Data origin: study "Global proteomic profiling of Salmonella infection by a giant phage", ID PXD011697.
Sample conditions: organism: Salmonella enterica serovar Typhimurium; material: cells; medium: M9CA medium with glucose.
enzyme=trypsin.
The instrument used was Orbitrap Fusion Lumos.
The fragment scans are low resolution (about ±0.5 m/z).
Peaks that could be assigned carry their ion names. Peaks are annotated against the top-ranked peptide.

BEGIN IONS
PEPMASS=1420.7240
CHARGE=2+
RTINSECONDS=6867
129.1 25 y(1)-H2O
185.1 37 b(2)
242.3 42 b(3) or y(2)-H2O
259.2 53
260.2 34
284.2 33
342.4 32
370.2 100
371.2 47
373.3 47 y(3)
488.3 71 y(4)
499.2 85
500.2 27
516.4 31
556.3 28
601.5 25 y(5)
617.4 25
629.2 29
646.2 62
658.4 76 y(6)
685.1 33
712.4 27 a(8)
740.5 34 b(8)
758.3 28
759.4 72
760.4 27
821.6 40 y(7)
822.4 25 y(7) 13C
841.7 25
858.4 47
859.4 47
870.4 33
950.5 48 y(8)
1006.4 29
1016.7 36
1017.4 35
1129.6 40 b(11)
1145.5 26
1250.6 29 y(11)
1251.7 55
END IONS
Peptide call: LAGEPSGQEFLVFTLGNEEYGIDILK at M+1, likely, 80%; alternatively LAGEPSGQEFLVFTLGDEEYGIDILK, unlikely, 10%
Precursor neutral mass: 2839.433 Da (M+1 peak)